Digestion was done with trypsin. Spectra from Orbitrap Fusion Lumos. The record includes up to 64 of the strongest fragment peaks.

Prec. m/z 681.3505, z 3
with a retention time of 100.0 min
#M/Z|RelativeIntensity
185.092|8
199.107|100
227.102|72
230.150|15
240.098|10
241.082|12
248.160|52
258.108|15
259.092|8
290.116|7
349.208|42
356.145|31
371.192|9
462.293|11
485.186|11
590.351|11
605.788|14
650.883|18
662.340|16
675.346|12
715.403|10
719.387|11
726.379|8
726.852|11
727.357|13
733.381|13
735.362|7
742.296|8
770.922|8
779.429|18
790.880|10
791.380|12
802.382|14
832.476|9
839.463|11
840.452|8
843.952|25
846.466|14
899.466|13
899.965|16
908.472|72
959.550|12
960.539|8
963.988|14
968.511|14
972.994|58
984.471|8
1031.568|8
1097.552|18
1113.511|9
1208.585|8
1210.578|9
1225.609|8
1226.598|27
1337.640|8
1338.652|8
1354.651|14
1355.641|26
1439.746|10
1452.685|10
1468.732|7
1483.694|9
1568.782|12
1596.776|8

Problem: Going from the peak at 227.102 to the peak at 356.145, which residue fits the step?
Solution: Difference 129.043, in line with glutamate (E) (residue mass 129.043).

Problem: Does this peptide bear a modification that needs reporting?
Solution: None to report.

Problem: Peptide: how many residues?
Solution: 17 residues.

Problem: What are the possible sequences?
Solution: PEEEQELRAQLEQLTTK - secure

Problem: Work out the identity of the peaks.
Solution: 199.107 is a2, 227.102 is b2, 230.150 is y2-H2O, 240.098 is EQ-H2O internal, 241.082 is EE-H2O internal, 248.160 is y2, 258.108 is EQ internal, 259.092 is EE internal, 349.208 is y3, 356.145 is b3, 371.192 is QEL internal, 462.293 is y4, 485.186 is b4, 590.351 is y5, 605.788 is b10++, 650.883 is y11++, 675.346 is parent-H2O+++, 715.403 is y12++, 719.387 is y6, 726.852 is b12++, 727.357 is b12++ iso1, 742.296 is b6, 770.922 is y13-NH3++, 779.429 is y13++, 790.880 is b13++, 791.380 is b13++ iso1, 832.476 is y7, 843.952 is y14++, 899.466 is y15-H2O++, 899.965 is y15-NH3++, 908.472 is y15++, 960.539 is y8, 963.988 is y16-H2O++, 972.994 is y16++, 1031.568 is y9, 1210.578 is b10, 1452.685 is b12